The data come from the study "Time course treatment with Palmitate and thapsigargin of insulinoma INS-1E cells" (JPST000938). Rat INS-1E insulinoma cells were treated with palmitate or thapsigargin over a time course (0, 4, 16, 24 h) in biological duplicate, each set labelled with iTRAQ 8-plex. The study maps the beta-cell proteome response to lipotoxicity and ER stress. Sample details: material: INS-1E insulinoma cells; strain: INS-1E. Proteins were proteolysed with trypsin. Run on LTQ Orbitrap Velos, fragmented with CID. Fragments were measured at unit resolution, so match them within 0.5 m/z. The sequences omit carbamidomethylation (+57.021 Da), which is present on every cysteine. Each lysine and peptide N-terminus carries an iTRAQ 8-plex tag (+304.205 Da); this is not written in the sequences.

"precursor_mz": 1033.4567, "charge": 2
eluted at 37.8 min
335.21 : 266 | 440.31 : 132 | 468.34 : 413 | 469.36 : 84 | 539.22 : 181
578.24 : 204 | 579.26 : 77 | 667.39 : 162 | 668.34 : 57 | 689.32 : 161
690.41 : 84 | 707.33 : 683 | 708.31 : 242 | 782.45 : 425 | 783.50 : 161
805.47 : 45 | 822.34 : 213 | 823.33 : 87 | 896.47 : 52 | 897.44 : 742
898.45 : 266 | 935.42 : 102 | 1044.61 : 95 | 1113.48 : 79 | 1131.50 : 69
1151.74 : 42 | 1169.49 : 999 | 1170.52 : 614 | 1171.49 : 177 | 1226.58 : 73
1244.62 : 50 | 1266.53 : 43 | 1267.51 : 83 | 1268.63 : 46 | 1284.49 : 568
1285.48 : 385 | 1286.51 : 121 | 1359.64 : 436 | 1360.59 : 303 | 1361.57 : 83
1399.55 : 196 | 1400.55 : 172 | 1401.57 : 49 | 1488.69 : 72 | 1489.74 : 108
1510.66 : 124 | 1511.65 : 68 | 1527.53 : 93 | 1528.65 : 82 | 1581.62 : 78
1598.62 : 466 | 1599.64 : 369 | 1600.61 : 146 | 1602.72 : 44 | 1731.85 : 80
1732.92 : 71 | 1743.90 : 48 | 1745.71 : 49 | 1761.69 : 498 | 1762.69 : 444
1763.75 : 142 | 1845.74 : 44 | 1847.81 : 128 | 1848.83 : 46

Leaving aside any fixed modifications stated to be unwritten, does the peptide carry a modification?
The answer is no.

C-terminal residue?
It is arginine (R).

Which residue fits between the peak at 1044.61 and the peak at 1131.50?
Observed difference: 86.89. Matching residue: serine (S). Residue mass: 87.03.

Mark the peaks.
1169.49 y9 | 897.44 b5 | 707.33 y5 | 1170.52 y9 M+1 | 1284.49 y10 | 1598.62 y13 | 1359.64 b9 | 782.45 b4 | 468.34 b1 or y7^2+ | 1285.48 y10 M+1 | 1599.64 y13 M+1 | 1360.59 b9 M+1 | 335.21 y2 | 898.45 b5 M+1 | 708.31 y5 M+1 | 822.34 y6 | 578.24 y4 | 1399.55 y11 | 539.22 b2 | 1400.55 y11 M+1 | 667.39 b3 | 783.50 b4 M+1 | 689.32 y5-H2O | 440.31 a1 | 1510.66 y12-NH3 | 935.42 y7 | 1044.61 b6 | 1527.53 y12 | 823.33 y6 M+1 | 690.41 y5-H2O M+1 | 1267.51 y10-NH3 | 1528.65 y12 M+1 | 1731.85 b12 | 1113.48 b7-H2O | 1581.62 y13-NH3 | 579.26 y4 M+1 | 1226.58 b8-H2O | 1488.69 b10 | 1732.92 b12 M+1 | 1131.50 b7 | 1511.65 y12-NH3 M+1 | 668.34 b3 M+1 | 1244.62 b8 | 1268.63 y10-NH3 M+1 | 1602.72 b11 | 1266.53 y10-H2O

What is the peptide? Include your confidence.
YAQDDFSLDENECR
Posterior probability: 99%